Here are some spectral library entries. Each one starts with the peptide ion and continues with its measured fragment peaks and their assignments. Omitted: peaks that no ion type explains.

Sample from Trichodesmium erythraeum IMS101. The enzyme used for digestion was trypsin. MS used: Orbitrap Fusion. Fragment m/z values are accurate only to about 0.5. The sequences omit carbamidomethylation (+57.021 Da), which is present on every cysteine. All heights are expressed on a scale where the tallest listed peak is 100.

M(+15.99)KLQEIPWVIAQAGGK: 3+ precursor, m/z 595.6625
159.11=50.69 "W immonium"
195.08=23.97 "b3^2+"
332.23=36.29 "y4"
531.26=56.80 "y6"
644.38=82.35 "y7"
645.38=30.95 "y7 M+1"
646.27=45.95 "b5"
743.41=100.00 "y8"
744.39=29.64 "y8 M+1"
759.38=44.63 "b6"
760.29=27.60 "b6 M+1"
929.51=30.27 "y9"
Reliability: 99%

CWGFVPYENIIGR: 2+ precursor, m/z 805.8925
159.10=8.82 "W immonium"
175.09=6.84 "y1"
319.09=31.69 "a2"
329.13=4.86 "b2-18"
345.15=5.60 "y3"
347.12=14.49 "b2"
404.09=36.91 "b3"
405.08=7.17 "b3 M+1"
523.24=12.19 "a4"
551.19=13.24 "b4"
572.27=10.46 "y5"
701.34=5.41 "y6"
944.44=4.69 "y8-17"
961.49=100.00 "y8"
962.47=42.94 "y8 M+1"
1060.54=22.30 "y9"
1061.56=14.84 "y9 M+1"
1207.61=5.61 "y10"
1264.58=25.15 "y11"
1265.57=12.01 "y11 M+1"
Reliability: 99%

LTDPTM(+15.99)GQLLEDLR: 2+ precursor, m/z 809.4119
175.06=40.28 "y1"
288.14=100.00 "y2"
403.16=28.81 "y3"
532.24=42.21 "y4"
645.30=45.12 "y5"
732.20=43.99 "b7"
758.41=47.31 "y6"
943.50=51.81 "y8"
944.41=37.87 "y8 M+1"
1090.43=28.39 "y9"
Reliability: 99%

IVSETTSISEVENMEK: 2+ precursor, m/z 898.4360
185.15=87.01 "a2"
213.14=44.38 "b2"
276.15=13.93 "y2"
282.14=12.84 "b3-18"
300.13=33.03 "b3"
401.14=22.11 "a4"
407.12=19.20 "y3"
411.24=10.19 "b4-18"
504.18=15.52 "y4-17"
521.24=55.96 "y4"
583.21=18.80 "y10^2+"
632.22=12.94 "y5-18"
650.24=44.97 "y5"
651.20=14.98 "y5 M+1"
700.28=10.27 "b7-18"
749.35=53.08 "y6"
750.34=10.94 "y6 M+1"
878.28=24.48 "y7"
965.36=100.00 "y8"
966.39=38.62 "y8 M+1"
1078.46=34.28 "y9"
1079.43=14.93 "y9 M+1"
1165.47=62.21 "y10"
1166.42=22.52 "y10 M+1"
1266.54=36.99 "y11"
1267.56=18.91 "y11 M+1"
1367.50=20.53 "y12"
1368.61=16.31 "y12 M+1"
1583.64=21.95 "y14"
1584.59=15.17 "y14 M+1"
Reliability: 99%